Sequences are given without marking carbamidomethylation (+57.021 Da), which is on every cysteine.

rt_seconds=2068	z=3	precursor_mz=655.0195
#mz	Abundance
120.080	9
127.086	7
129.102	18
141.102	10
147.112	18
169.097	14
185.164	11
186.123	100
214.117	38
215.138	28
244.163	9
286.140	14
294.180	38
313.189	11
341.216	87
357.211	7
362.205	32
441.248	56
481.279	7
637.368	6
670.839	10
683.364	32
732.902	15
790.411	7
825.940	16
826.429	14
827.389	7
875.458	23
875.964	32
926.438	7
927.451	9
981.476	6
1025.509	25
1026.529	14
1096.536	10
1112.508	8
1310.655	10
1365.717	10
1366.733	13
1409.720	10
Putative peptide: NVVADVPEKDEEVVVPPK [fairly confident]
Modified residues: none
Calculated mass: 1962.0310 Da
Intensity explained: 60%
Backbone bonds with an ion: 8 of 17
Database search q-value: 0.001
Taxon: Caenorhabditis elegans
Observed mass: 1962.037 Da
Residues the ladder does not order: N1-V2, P7-V15
Explained peaks:
* 129.102 = y1-H2O+
* 147.112 = y1+
* 186.123 = a2+
* 214.117 = b2+
* 244.163 = y2+
* 286.140 = int(VAD)
* 294.180 = int(VPP)
* 313.189 = b3+
* 341.216 = y3+
* 683.364 = y12++
* 732.902 = y13++
* 790.411 = y14++
* 825.940 = y15++
* 875.458 = y16++
* 875.964 = y16++ 13C
* 1365.717 = y12+
* 1366.733 = y12+ 13C

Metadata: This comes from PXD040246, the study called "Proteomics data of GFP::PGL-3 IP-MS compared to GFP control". The sample was taken from Caenorhabditis elegans. The sample: material: embryos; treatment: heat stress (26 °C); extract: GFP-Trap immunoprecipitation. The digestion used trypsin. Instrument: Orbitrap Exploris 480; fragmentation: HCD.